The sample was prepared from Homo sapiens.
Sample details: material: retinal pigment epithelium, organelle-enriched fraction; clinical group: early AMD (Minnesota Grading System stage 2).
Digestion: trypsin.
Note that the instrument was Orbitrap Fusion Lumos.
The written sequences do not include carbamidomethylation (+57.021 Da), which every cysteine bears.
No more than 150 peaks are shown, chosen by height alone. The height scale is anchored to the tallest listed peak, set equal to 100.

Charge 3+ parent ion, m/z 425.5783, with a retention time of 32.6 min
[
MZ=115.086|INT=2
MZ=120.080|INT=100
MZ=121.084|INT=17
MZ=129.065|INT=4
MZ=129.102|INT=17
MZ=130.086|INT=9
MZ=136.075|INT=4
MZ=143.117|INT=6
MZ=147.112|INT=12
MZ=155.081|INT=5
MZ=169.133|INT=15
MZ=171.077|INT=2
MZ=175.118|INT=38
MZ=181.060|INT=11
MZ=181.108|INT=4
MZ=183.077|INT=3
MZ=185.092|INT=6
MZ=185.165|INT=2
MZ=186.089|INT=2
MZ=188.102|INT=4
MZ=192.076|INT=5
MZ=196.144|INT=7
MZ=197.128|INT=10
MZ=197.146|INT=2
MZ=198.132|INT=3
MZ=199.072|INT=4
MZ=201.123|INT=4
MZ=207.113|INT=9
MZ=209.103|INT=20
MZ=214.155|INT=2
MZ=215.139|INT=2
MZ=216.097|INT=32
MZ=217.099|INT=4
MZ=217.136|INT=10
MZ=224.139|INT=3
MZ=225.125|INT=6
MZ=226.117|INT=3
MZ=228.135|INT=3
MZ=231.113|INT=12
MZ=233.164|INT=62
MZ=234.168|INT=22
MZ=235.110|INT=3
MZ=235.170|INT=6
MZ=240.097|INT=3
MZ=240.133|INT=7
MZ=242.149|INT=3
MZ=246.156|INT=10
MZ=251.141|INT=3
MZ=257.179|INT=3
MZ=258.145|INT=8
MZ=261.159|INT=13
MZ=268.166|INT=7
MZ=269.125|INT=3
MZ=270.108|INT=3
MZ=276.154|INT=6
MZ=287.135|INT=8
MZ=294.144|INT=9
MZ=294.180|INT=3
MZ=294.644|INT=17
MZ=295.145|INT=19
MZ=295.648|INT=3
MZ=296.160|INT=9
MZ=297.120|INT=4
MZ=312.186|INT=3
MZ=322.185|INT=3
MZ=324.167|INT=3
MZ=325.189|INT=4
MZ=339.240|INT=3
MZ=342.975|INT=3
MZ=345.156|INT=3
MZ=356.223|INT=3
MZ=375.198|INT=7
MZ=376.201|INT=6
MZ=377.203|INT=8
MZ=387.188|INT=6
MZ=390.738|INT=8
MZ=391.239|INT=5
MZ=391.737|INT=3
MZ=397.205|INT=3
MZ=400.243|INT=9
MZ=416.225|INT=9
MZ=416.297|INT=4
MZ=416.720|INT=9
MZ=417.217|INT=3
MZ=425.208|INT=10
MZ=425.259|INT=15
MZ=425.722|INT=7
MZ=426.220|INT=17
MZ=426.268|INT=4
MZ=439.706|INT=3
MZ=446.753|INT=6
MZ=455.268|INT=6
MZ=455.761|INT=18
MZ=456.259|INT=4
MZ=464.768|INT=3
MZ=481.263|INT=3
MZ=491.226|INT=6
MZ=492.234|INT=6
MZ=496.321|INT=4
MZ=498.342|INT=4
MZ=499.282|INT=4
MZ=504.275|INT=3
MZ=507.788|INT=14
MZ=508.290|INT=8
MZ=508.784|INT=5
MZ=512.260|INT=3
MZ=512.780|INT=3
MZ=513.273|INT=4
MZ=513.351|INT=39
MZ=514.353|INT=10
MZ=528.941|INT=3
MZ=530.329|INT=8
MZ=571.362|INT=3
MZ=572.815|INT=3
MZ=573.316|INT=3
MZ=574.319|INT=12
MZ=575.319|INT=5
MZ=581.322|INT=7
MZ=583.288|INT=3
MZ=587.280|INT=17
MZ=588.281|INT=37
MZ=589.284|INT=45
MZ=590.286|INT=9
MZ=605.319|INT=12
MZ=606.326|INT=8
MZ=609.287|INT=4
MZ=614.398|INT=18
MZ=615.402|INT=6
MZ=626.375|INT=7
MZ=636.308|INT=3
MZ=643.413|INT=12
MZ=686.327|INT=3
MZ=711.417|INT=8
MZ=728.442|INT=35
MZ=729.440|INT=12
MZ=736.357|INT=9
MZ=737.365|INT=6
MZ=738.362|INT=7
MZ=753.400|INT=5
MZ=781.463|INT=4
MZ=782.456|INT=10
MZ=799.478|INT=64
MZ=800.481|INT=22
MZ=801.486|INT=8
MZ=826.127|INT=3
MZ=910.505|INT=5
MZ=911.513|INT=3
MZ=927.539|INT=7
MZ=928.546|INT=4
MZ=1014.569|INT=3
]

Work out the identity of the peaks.
m/z 175.12: y1
m/z 416.30: y3
m/z 513.35: y4
m/z 257.18: y4^2
m/z 614.40: y5
m/z 728.44: y6
m/z 799.48: y7
m/z 400.24: y7^2
m/z 927.54: y8
m/z 1014.57: y9
m/z 507.79: y9^2
m/z 581.32: y10^2
m/z 261.16: b2
m/z 496.32: y4-17
m/z 711.42: y6-17
m/z 781.46: y7-18
m/z 782.46: y7-17
m/z 910.51: y8-17
m/z 455.27: y8-18^2
m/z 455.76: y8-17^2
m/z 572.82: y10-17^2
m/z 233.16: a2
m/z 186.09: AN internal
m/z 188.10: SQ-28 internal
m/z 207.11: FS-28 internal
m/z 216.10: SQ internal
m/z 217.10: FS-18 internal
m/z 235.11: FS internal
m/z 269.13: SQA-18 internal
m/z 287.14: SQA internal
m/z 339.24: PLK internal
m/z 120.08: imm F
m/z 121.08: imm F isotope
m/z 234.17: a2 isotope
m/z 235.17: a2 2nd isotope
m/z 456.26: y8-17^2 isotope
m/z 508.29: y9^2 isotope
m/z 514.35: y4 isotope
m/z 573.32: y10-17^2 isotope
m/z 615.40: y5 isotope
m/z 729.44: y6 isotope
m/z 800.48: y7 isotope
m/z 801.49: y7 2nd isotope
m/z 911.51: y8-17 isotope
m/z 928.55: y8 isotope

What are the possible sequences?
IFSQANTPLKR
Match confidence: secure, 99%
Could also be: none close

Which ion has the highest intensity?
m/z 120.080 is identified as imm F, representing the immonium ion of phenylalanine.

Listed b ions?
b2.

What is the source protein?
Long-chain-fatty-acid--CoA ligase 6 (ACSL6, Q9UKU0), residues 377 to 387.

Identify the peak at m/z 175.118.
It is y1 at m/z 175.118: the last residue (R), charge 1+.